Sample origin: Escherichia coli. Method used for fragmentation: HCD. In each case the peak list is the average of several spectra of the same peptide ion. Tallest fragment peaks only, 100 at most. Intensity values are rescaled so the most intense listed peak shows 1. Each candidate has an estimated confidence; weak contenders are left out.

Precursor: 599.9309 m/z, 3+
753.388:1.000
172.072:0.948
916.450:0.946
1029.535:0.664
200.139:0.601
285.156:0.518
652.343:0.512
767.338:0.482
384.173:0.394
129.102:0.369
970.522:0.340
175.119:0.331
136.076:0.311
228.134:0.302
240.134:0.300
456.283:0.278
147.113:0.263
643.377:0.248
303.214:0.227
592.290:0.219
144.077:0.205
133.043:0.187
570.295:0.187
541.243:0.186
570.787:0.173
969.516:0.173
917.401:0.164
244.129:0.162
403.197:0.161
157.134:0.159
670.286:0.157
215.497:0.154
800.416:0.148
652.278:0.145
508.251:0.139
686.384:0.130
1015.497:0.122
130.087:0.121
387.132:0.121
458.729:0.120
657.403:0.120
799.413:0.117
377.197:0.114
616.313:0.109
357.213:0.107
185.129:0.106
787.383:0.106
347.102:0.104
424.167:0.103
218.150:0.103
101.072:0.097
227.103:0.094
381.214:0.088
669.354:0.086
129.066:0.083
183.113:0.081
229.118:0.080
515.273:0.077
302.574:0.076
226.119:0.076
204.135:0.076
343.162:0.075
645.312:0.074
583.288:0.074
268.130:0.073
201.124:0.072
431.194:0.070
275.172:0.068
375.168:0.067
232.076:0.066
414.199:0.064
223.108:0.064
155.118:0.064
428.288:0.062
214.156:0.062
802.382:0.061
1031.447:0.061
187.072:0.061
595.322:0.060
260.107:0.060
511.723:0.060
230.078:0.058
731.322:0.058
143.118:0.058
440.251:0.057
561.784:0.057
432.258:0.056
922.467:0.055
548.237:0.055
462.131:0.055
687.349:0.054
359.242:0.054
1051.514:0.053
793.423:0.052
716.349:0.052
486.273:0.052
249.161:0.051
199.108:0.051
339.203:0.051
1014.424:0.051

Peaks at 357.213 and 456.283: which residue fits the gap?
The interval measures 99.070 and matches valine (V), residue mass 99.068.

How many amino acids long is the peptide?
Residue count: 15.

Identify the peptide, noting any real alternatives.
1. KDIVC(+57.02)ADDNPEC(+57.02)YAK (prob. 0.99)

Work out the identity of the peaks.
147.113 [y_1+ +K]; 218.150 [y_2+ +A]; 381.214 [y_3+ +Y]; 541.243 [y_4+ +C(+57.02)]; 670.286 [y_5+ +E]; 767.338 [y_6+ +P]; 384.173 [y_6++]; 244.129 [b_2+ +KD]; 357.213 [b_3+ +I]; 456.283 [b_4+ +V]; 616.313 [b_5+ +C(+57.02)]; 687.349 [b_6+ +A]; 802.382 [b_7+ +D]; 917.401 [b_8+ +D]; 1031.447 [b_9+ +N]; 129.102 [y_1-H2O+]; 130.087 [y_1-NH3+]; 200.139 [y_2-H2O+]; 201.124 [y_2-NH3+]; 652.278 [y_5-H2O+]; 375.168 [y_6-H2O++]; 226.119 [b_2-H2O+]; 227.103 [b_2-NH3+]; 339.203 [b_3-H2O+]; 1014.424 [b_9-NH3+]; 428.288 [a_4+]; 347.102 [internal C(+57.02)AD]; 387.132 [internal PEC(+57.02)]; 462.131 [internal C(+57.02)ADD]; 133.043 [immonium C(cam)]; 136.076 [immonium Y]

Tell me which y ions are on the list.
y1, y2, y3, y4, y5 and y6.

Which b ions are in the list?
b2, b3, b4, b5, b6, b7, b8 and b9.

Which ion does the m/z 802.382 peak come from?
m/z 802.382 = b_7+; the first 7 residues (KDIVCAD), charge 1+.